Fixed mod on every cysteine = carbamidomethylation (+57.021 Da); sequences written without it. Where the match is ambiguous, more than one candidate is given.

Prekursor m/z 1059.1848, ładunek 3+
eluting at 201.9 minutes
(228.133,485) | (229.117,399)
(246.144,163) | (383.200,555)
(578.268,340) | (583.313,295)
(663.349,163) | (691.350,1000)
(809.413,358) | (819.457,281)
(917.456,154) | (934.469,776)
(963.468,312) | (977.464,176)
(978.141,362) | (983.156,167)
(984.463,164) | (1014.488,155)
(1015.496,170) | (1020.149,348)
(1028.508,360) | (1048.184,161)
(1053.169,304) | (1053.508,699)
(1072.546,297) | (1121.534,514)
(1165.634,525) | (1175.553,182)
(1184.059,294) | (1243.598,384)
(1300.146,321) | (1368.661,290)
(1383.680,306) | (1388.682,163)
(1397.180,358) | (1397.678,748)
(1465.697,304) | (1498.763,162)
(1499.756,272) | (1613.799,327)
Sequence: NPQTHLKDPDMVWDFWSLRPESLHQV
Probability: 90%
Close rivals: none close
Modified residues: none
Calculated mass: 3174.5345 Da
Precursor mass error: -0.6 ppm
Explained intensity: 72%
Protein match: Catalase (CAT, P04040)
Protein positions: 171-196
Fragment ions:
(228.133,485) <y2-H2O> | (229.117,399) <y2-NH3>
(246.144,163) <y2> | (383.200,555) <y3>
(578.268,340) <b5> | (583.313,295) <y5>
(663.349,163) <none> | (691.350,1000) <b6>
(809.413,358) <y7> | (819.457,281) <b7>
(917.456,154) <b8-NH3> | (934.469,776) <b8>
(963.468,312) <none> | (977.464,176) <none>
(978.141,362) <none> | (983.156,167) <none>
(984.463,164) <none> | (1014.488,155) <b9-NH3>
(1015.496,170) <y16^2> | (1020.149,348) <none>
(1028.508,360) <none> | (1048.184,161) <none>
(1053.169,304) <p-H2O^3> | (1053.508,699) <p-NH3^3>
(1072.546,297) <none> | (1121.534,514) <y18^2>
(1165.634,525) <y10> | (1175.553,182) <b19-NH3^2>
(1184.059,294) <b19^2> | (1243.598,384) <none>
(1300.146,321) <none> | (1368.661,290) <none>
(1383.680,306) <none> | (1388.682,163) <b23-NH3^2>
(1397.180,358) <b23^2> | (1397.678,748) <b23^2 M+1>
(1465.697,304) <b24^2> | (1498.763,162) <y12>
(1499.756,272) <y12 M+1> | (1613.799,327) <y13>

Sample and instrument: Origin (species): Homo sapiens. The sample: strain: K562; treatment: none (nuclear proteome); extract: nuclear extract, FASP digest; method: label-free, UPS2 spike-in. Fragmentation was done with HCD.